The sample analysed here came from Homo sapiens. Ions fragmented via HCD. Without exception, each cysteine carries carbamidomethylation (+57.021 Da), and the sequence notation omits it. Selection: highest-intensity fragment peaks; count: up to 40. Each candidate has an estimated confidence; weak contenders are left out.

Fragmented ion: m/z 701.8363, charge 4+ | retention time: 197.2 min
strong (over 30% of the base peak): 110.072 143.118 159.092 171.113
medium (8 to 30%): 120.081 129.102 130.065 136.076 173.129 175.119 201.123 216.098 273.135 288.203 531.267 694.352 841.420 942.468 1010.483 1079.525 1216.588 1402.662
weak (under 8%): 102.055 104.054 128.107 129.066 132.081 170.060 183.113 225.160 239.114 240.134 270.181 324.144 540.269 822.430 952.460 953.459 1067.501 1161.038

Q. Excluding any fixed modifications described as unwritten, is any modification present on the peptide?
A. Yep: carbamylation on the N-terminus.

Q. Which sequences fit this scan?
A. (+43.01)-IITNWDDMEKIWHHTFYNELR
Reliability: 99%
Could also be: nothing close

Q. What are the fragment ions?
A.
y1: 175.119
y2: 288.203
y5: 694.352
y6: 841.420
y7: 942.468
y8: 1079.525
y8^2+: 540.269
y9: 1216.588
y12^2+: 822.430
y14^2+: 952.460
y16^2+: 1067.501
b2: 270.181
b11: 1402.662
y8-18^2+: 531.267
a1: 129.102
int. TN: 216.098
int. HT: 239.114
int. WH: 324.144
E immonium: 102.055
M immonium: 104.054
H immonium: 110.072
F immonium: 120.081
Y immonium: 136.076
W immonium: 159.092

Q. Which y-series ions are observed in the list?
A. y1, y2, y5, y6, y7, y8, y9, y12, y14 and y16.

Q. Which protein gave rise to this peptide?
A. Putative beta-actin-like protein 3 (POTEKP, Q9BYX7), residues 75 to 95; it is shared, with other genes numbering 6.